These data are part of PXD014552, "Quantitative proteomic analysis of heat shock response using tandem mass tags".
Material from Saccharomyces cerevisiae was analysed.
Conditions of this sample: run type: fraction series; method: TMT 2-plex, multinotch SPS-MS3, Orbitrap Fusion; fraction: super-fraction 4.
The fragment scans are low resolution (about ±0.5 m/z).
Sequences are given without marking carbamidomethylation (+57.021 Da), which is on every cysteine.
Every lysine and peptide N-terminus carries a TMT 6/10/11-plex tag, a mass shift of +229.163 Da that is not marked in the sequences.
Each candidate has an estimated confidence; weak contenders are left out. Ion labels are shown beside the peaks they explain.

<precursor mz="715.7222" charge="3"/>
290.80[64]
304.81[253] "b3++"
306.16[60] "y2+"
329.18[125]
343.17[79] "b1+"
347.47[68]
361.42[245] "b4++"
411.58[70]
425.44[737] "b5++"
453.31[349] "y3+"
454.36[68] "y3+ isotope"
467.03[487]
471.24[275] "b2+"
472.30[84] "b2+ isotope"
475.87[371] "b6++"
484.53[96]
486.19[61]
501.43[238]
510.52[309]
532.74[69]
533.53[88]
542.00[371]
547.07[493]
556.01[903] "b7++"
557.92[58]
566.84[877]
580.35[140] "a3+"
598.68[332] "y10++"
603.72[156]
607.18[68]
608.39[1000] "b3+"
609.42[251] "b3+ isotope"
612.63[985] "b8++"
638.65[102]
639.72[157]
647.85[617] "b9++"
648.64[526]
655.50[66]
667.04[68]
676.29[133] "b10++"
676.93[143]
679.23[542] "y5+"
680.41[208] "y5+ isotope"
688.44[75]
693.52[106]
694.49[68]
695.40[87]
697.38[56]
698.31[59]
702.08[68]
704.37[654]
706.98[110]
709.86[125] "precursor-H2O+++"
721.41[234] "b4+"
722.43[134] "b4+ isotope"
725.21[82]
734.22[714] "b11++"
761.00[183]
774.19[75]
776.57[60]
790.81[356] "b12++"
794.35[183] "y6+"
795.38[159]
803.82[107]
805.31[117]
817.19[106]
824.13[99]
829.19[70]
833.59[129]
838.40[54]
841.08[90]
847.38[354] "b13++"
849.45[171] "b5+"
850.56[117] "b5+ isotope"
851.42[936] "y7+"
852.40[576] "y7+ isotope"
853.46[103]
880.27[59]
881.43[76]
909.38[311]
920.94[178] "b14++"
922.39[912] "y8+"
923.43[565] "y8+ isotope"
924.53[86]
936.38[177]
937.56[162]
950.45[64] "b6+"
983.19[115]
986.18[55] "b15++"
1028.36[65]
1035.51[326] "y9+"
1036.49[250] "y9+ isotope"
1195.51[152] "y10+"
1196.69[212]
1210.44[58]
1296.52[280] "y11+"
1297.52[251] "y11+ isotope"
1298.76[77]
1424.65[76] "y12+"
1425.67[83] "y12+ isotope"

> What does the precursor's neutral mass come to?
2144.145 Da; that is (m/z − 1.00728) times 3.

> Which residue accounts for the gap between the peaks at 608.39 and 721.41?
With a residue mass of 113.08, leucine or isoleucine (L/I) matches the gap of 113.02.

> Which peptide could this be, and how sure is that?
  LQHIQTCLAGDLLFMR: 99%

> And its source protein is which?
3-hydroxy-3-methylglutaryl-coenzyme A reductase 1 (HMG1, P12683), residues 786 to 801; the same sequence is also encoded elsewhere (other genes: 1).

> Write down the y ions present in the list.
y2, y3, y5, y6, y7, y8, y9, y10, y11 and y12.